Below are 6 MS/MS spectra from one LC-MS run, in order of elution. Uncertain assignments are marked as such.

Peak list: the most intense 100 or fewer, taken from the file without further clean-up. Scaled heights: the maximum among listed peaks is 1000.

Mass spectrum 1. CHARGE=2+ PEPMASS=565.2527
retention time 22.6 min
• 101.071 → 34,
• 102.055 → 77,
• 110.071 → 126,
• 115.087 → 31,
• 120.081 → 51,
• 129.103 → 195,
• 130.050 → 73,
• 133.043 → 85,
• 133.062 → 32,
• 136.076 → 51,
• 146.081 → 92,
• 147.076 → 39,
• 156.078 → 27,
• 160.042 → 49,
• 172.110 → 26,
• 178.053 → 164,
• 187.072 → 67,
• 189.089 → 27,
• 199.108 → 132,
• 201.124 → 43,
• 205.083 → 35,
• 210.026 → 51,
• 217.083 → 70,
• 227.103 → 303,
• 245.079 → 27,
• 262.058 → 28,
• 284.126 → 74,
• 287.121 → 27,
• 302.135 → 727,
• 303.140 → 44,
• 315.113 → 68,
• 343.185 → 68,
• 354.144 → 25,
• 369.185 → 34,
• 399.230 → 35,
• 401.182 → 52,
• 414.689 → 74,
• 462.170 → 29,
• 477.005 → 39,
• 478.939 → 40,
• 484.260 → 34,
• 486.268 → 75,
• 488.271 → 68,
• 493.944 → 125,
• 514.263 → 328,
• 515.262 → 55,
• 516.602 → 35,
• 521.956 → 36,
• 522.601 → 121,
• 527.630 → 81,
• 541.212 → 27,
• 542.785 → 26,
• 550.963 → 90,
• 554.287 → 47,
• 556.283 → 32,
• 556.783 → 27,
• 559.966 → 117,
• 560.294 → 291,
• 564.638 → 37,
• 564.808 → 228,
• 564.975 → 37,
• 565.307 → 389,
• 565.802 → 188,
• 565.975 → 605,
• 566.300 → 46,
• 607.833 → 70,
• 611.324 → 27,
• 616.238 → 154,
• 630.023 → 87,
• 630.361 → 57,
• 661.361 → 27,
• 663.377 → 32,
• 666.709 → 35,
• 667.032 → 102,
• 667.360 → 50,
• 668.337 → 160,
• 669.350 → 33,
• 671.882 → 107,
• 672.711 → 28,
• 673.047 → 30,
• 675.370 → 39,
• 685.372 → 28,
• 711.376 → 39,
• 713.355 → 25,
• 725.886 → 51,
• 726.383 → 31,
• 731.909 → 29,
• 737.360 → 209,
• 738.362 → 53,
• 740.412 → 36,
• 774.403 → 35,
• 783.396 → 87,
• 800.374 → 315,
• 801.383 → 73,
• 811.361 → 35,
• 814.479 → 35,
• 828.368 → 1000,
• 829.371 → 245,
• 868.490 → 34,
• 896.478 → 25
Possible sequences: {"DRELPGC(cam)PEG": "99%"}
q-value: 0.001
Species: Homo sapiens
Ion assignments: {"205.083": "y2", "302.135": "y3", "462.170": "y4", "616.238": "y6", "401.182": "b3", "514.263": "b4", "611.324": "b5", "668.337": "b6", "828.368": "b7", "414.689": "b7²⁺", "187.072": "y2-H2O", "284.126": "y3-H2O", "486.268": "a4", "800.374": "a7", "315.113": "int PGC(cam)", "541.212": "int PGC(cam)PE", "102.055": "imm. E", "133.043": "imm. C(cam)", "303.140": "y3 iso1", "515.262": "b4 iso1", "801.383": "a7 iso1", "829.371": "b7 iso1"}

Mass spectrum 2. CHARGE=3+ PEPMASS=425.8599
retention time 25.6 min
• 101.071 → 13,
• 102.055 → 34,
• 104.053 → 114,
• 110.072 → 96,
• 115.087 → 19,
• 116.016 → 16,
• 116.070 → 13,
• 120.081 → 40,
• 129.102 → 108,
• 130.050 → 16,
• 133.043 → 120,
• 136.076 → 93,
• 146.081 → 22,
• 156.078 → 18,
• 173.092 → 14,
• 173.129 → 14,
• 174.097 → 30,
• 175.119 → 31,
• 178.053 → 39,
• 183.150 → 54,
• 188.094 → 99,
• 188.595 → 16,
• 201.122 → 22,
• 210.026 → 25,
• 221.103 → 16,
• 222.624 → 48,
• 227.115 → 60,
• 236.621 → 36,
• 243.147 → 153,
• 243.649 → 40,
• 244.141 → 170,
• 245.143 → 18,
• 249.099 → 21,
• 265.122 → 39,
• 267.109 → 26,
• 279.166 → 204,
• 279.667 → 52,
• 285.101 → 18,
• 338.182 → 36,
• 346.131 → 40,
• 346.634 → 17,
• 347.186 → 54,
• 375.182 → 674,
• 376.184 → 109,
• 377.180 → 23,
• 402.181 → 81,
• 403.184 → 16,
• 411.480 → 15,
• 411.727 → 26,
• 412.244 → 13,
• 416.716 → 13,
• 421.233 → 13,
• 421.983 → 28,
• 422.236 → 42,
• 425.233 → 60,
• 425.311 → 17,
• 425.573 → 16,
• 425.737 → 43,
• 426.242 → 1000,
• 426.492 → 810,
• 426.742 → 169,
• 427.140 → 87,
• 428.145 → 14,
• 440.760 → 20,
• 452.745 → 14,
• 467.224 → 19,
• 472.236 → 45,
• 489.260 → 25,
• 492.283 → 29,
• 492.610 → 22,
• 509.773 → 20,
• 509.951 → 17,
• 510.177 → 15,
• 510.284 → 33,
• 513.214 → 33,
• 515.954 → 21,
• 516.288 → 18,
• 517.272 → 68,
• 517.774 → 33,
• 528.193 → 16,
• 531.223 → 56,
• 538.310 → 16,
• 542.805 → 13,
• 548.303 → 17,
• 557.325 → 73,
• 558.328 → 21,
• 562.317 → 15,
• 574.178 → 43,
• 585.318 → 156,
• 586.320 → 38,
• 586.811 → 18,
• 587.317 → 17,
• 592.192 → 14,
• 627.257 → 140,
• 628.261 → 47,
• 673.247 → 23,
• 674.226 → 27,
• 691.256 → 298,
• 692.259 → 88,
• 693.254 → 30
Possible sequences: {"SRMPIC(cam)EHM(ox)V": "99%"}
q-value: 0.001
Species: Homo sapiens
Ion assignments: {"265.122": "y2", "402.181": "y3", "531.223": "y4", "691.256": "y5", "346.131": "y5²⁺", "244.141": "b2", "375.182": "b3", "188.094": "b3²⁺", "472.236": "b4", "236.621": "b4²⁺", "585.318": "b5", "201.122": "y2-CH4SO", "338.182": "y3-CH4SO", "467.224": "y4-CH4SO", "513.214": "y4-H2O", "627.257": "y5-CH4SO", "673.247": "y5-H2O", "227.115": "b2-NH3", "347.186": "a3", "557.325": "a5", "249.099": "int EH-H2O", "267.109": "int EH", "285.101": "int HM(ox)", "427.140": "int C(cam)EH", "574.178": "int C(cam)EHM(ox)", "102.055": "imm. E", "104.053": "imm. M", "110.072": "imm. H", "133.043": "imm. C(cam)", "188.595": "b3²⁺ iso1", "245.143": "b2 iso1", "346.634": "y5²⁺ iso1", "376.184": "b3 iso1", "403.184": "y3 iso1", "428.145": "int C(cam)EH iso1", "558.328": "a5 iso1", "586.320": "b5 iso1", "628.261": "y5-CH4SO iso1", "692.259": "y5 iso1"}

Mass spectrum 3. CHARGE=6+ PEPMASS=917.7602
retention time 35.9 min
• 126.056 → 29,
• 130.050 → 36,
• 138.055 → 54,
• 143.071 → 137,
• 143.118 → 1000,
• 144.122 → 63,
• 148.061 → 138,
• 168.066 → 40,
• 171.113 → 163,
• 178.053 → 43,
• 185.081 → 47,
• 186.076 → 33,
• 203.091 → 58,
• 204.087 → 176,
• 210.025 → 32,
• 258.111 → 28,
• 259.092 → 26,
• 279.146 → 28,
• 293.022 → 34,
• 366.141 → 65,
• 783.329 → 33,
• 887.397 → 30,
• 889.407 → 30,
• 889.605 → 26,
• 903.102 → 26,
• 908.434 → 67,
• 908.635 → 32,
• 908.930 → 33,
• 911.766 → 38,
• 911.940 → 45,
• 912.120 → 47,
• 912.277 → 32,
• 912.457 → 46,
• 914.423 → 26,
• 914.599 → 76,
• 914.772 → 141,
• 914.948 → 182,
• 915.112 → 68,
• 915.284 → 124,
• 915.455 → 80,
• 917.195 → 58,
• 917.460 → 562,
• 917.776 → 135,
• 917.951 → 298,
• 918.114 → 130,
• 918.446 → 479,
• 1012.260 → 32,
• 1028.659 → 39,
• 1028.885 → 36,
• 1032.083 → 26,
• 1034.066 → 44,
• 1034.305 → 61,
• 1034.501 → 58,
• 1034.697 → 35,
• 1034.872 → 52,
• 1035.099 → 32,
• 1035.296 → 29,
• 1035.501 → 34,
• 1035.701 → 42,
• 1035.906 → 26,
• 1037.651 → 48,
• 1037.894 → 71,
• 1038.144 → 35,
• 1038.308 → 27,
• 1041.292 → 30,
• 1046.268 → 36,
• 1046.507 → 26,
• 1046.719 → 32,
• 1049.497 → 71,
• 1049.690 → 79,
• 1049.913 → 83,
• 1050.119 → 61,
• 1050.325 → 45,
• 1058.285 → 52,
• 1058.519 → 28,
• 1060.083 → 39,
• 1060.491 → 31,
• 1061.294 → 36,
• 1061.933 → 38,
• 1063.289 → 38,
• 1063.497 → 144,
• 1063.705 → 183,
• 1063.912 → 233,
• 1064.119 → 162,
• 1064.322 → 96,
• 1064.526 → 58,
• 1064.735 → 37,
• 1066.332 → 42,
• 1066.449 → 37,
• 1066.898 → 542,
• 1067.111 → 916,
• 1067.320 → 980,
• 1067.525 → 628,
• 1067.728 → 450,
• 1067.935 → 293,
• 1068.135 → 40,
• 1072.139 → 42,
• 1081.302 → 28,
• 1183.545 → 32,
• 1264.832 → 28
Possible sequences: none found

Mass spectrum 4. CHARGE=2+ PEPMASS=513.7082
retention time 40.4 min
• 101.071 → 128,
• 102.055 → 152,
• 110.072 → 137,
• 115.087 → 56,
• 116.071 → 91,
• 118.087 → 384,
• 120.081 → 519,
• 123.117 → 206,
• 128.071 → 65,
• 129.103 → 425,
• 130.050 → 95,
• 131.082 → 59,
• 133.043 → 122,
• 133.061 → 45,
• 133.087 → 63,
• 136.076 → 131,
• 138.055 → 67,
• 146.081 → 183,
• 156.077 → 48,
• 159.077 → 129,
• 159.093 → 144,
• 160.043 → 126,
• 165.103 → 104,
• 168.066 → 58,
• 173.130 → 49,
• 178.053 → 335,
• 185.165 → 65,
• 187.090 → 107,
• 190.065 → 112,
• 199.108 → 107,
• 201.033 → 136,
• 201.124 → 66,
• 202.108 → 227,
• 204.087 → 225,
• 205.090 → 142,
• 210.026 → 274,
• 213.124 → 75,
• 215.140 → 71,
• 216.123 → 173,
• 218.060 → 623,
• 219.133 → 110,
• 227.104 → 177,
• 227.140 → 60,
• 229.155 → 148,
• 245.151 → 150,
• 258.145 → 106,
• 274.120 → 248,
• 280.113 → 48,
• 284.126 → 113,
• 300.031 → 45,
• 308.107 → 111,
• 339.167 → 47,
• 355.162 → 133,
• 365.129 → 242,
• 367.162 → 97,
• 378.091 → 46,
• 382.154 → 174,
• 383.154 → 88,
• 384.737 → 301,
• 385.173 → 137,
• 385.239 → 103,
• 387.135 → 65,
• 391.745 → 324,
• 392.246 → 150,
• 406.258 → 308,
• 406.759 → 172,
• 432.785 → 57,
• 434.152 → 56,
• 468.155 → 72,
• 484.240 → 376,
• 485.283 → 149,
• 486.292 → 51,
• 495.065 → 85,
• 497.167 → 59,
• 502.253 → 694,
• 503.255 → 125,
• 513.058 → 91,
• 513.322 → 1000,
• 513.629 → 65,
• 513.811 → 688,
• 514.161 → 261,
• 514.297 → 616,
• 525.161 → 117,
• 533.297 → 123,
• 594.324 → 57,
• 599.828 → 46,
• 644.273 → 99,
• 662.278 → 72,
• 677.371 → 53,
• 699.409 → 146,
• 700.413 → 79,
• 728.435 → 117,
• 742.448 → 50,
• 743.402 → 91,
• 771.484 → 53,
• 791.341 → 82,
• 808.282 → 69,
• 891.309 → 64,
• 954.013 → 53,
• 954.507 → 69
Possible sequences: {"GC(cam)FC(cam)PEGTV": "99%"}
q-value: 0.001
Ion assignments: {"118.087": "y1", "219.133": "y2", "502.253": "y5", "662.278": "y6", "218.060": "b2", "365.129": "b3", "525.161": "b4", "808.282": "b7", "201.124": "y2-H2O", "258.145": "y3-H2O", "484.240": "y5-H2O", "644.273": "y6-H2O", "791.341": "y7-H2O", "891.309": "b8-H2O", "190.065": "a2", "497.167": "a4", "284.126": "int PEG", "385.173": "int PEGT", "387.135": "int C(cam)PE", "102.055": "imm. E", "120.081": "imm. F", "133.043": "imm. C(cam)", "503.255": "y5 iso1"}

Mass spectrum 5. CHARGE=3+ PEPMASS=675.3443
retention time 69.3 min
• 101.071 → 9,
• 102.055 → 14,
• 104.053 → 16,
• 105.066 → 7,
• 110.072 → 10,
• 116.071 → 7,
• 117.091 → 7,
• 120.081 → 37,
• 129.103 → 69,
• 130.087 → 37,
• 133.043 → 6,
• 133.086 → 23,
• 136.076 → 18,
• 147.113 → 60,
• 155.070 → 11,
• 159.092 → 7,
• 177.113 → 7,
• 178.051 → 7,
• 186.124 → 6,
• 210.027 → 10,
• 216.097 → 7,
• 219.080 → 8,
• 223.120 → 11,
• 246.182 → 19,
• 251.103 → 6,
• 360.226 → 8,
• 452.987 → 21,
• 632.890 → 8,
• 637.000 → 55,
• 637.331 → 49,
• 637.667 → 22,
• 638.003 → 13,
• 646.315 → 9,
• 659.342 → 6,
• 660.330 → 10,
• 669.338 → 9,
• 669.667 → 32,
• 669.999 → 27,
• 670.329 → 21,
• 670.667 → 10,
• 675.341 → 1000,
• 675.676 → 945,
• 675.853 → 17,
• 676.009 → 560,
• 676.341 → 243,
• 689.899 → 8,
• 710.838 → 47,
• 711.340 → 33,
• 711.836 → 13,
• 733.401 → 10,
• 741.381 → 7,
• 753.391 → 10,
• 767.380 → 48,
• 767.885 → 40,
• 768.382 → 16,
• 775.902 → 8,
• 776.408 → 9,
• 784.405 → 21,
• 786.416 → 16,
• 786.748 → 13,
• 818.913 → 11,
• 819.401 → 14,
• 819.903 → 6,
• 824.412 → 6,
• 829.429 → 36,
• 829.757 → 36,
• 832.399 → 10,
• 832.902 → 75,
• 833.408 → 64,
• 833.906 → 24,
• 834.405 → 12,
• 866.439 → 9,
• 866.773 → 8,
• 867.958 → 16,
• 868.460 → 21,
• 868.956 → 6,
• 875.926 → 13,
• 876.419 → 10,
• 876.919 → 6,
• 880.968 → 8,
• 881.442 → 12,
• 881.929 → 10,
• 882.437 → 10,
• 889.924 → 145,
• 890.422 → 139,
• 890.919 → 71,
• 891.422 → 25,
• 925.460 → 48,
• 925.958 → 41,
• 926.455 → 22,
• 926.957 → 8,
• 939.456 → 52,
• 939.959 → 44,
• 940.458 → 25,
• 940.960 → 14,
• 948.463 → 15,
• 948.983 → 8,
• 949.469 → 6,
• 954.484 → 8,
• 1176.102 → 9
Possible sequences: {"DMARQLREYQELMNVK": "99%"}
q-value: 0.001
Species: Homo sapiens
Ion assignments: {"147.113": "y1", "246.182": "y2", "360.226": "y3", "733.401": "y6", "775.902": "y12²⁺", "637.000": "y15³⁺", "646.315": "b10²⁺", "710.838": "b11²⁺", "767.380": "b12²⁺", "832.902": "b13²⁺", "889.924": "b14²⁺", "939.456": "b15²⁺", "129.103": "y1-H2O", "130.087": "y1-NH3", "880.968": "y14-NH3²⁺", "219.080": "a2", "669.338": "precursor-H2O³⁺", "669.667": "precursor-NH3³⁺", "675.341": "precursor³⁺", "101.071": "imm. Q", "102.055": "imm. E", "104.053": "imm. M", "136.076": "imm. Y", "637.331": "y15³⁺ iso1", "637.667": "y15³⁺ iso2", "638.003": "y15³⁺ iso3", "669.999": "precursor-NH3³⁺ iso1", "670.329": "precursor-NH3³⁺ iso2", "670.667": "precursor-NH3³⁺ iso3", "675.676": "precursor³⁺ iso1", "676.009": "precursor³⁺ iso2", "676.341": "precursor³⁺ iso3", "711.340": "b11²⁺ iso1", "711.836": "b11²⁺ iso2", "767.885": "b12²⁺ iso1", "768.382": "b12²⁺ iso2", "776.408": "y12²⁺ iso1", "833.408": "b13²⁺ iso1", "833.906": "b13²⁺ iso2", "834.405": "b13²⁺ iso3", "890.422": "b14²⁺ iso1", "890.919": "b14²⁺ iso2", "891.422": "b14²⁺ iso3", "939.959": "b15²⁺ iso1", "940.458": "b15²⁺ iso2", "940.960": "b15²⁺ iso3"}

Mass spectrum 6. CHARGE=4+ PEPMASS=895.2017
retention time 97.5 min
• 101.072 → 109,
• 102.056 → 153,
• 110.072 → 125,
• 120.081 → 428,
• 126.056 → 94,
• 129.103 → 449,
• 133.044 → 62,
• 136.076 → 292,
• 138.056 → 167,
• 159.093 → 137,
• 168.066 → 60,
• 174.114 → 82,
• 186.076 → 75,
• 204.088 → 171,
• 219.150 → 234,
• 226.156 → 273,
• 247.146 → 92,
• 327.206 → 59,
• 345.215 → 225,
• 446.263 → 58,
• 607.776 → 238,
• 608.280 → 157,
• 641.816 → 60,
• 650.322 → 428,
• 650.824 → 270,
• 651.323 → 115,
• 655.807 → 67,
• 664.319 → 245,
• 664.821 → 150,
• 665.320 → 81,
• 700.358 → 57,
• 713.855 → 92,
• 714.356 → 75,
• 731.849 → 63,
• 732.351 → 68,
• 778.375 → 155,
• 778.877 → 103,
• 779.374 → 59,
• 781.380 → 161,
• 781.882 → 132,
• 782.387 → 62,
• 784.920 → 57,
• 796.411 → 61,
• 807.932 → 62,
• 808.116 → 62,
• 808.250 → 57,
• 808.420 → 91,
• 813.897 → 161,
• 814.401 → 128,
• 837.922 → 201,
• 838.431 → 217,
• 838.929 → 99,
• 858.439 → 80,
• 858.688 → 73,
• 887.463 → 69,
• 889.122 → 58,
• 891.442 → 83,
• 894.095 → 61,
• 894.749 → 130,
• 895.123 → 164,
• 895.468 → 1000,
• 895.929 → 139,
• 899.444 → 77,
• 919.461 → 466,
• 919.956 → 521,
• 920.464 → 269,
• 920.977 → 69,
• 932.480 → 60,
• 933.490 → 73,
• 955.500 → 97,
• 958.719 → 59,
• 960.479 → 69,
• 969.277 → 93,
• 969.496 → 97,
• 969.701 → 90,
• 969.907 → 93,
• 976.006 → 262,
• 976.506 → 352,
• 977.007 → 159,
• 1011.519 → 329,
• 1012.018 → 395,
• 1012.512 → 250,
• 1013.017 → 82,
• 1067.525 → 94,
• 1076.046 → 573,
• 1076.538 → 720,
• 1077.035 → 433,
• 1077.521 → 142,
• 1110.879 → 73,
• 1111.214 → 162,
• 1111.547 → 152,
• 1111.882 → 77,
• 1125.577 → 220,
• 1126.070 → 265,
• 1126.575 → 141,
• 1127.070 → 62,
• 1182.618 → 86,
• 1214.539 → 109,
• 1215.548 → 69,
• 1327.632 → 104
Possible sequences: not identified

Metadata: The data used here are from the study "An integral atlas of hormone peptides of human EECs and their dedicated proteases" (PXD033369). The sample derives from Homo sapiens. Human ileum-derived organoids with doxycycline-inducible NEUROG3 were differentiated into enteroendocrine cells to study prohormone processing. CRISPR-Cas9 knockouts of hormone-processing proteases (PCSK1, PCSK2, PCSK1/PCSK2, CPE, CPB1 and others) were compared with parental and wild-type sibling clones by peptidomics of intracellular lysates and stimulated secretomes, in technical triplicates. Recorded for this sample: genotype: wild type. Undigested sample; no protease applied. Instrument: Orbitrap Exploris 480.